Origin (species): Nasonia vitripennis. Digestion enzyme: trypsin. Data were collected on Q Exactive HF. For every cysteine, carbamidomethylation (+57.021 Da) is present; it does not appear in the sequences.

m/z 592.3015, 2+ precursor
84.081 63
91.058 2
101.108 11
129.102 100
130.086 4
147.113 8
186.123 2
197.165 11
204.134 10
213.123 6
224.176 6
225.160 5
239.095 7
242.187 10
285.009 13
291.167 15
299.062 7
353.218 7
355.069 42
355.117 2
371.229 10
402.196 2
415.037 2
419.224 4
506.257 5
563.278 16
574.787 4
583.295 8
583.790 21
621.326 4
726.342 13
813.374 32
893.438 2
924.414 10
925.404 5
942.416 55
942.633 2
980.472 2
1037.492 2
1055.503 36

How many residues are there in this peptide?
It contains 11 residues.

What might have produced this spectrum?
1. KLESYGSQSGK (confident)

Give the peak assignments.
84.081: Imm-K-NH3, 101.108: a(1), 129.102: y(1)-H2O, 130.086: y(1)-NH3, 147.113: y(1), 186.123: y(2)-H2O, 204.134: y(2), 224.176: b(2)-H2O, 225.160: b(2)-NH3, 242.187: b(2), 291.167: y(3), 353.218: b(3)-H2O, 371.229: b(3), 402.196: y(4)-NH3, 419.224: y(4), 506.257: y(5), 563.278: y(6), 583.295: p-H2O^2, 583.790: p-NH3^2, 621.326: b(5), 726.342: y(7), 813.374: y(8), 893.438: b(8), 924.414: y(9)-H2O, 942.416: y(9), 980.472: b(9), 1037.492: b(10), 1055.503: y(10)

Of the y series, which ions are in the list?
y1, y2, y3, y4, y5, y6, y7, y8, y9 and y10.

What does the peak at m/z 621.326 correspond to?
m/z 621.326 is due to b(5), that is, the first 5 residues (KLESY), charge 1+.

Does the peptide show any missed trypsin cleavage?
Cleavage did not occur after K1; the total is 1.

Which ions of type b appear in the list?
b2, b3, b5, b8, b9 and b10.